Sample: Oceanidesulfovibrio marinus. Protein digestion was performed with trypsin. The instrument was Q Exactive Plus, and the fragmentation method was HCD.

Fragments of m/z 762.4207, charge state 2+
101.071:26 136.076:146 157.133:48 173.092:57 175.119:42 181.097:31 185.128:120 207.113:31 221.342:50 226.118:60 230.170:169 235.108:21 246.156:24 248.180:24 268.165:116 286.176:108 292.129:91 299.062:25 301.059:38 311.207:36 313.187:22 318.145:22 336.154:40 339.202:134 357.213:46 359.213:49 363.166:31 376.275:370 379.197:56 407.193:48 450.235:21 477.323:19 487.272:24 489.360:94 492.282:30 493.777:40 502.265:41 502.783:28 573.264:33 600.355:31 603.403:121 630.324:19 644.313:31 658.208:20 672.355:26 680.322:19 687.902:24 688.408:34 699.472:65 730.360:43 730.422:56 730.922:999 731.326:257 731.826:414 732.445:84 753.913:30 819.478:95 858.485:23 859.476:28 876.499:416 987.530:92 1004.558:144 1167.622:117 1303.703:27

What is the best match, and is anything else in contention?
* IATAYQGSENIK(tmt) - 0.99

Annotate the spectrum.
876.499  y(6)
376.275  y(1)
230.170  cleaved tag
136.076  Y immonium
1004.558  y(7)
339.202  b(4)-H2O
603.403  y(3)
185.128  b(2)
1167.622  y(8)
268.165  b(3)-H2O
286.176  b(3)
819.478  y(5)
489.360  y(2)
987.530  y(7)-NH3
292.129  int(YQ)
732.445  y(4)
173.092  int(AT)
407.193  int(ATAY)
157.133  a(2)
357.213  b(4)
502.265  b(5)-H2O
336.154  int(TAY)
493.777  y(7)-H2O++
363.166  int(AYQ)
207.113  int(AY-CO)
502.783  y(7)++
859.476  y(6)-NH3
101.071  Q immonium
858.485  y(6)-H2O
318.145  int(TAY-H2O)
235.108  int(AY)
630.324  b(6)-H2O

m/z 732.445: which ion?
The identity of the m/z 732.445 peak is y(4): the last 4 residues (ENIK), charge 1+.